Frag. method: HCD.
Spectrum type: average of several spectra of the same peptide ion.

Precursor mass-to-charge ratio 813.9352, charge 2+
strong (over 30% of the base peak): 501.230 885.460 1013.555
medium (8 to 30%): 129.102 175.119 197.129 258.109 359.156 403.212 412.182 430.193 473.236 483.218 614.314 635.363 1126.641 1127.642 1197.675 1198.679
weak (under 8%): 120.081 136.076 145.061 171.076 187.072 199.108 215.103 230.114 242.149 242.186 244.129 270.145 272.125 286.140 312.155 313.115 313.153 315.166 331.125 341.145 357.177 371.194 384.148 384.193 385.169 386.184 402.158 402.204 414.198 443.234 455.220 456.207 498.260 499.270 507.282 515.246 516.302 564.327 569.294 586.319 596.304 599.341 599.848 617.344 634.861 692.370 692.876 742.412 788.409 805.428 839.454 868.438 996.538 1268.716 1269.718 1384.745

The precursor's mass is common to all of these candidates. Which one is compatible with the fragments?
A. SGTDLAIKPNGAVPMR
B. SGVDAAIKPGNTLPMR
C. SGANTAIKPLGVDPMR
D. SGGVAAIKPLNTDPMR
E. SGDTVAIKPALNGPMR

B. Ion matches (b and y): 4 for A, 22 for B, 3 for C, 4 for D and 3 for E.

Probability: 0.99
Peaks accounted for:
145.061: b2
175.119: y1
187.072: int(DA)
215.103: int(VD)
242.186: int(IK)
244.129: b3
258.109: int(DAA)
272.125: int(GVD)
286.140: int(VDA)
341.145: b4-H2O
357.177: int(VDAA)
359.156: b4
371.194: int(DAAI)
386.184: y3-NH3
402.204: a5
403.212: y3
412.182: b5-H2O
430.193: b5
443.234: y8++
473.236: a6
483.218: b6-H2O
499.270: y4-NH3
501.230: b6
507.282: y9++
516.302: y4
586.319: a7
596.304: b7-H2O
599.341: y11++
599.848: y11++ isotope
614.314: b7
617.344: y5
634.861: y12++
692.370: y13++
742.412: b8
788.409: y7
805.428: precursor-NH3++
868.438: y8-NH3
885.460: y8
996.538: y9-NH3
1013.555: y9
1126.641: y10
1127.642: y10 isotope
1197.675: y11
1198.679: y11 isotope
1268.716: y12
1269.718: y12 isotope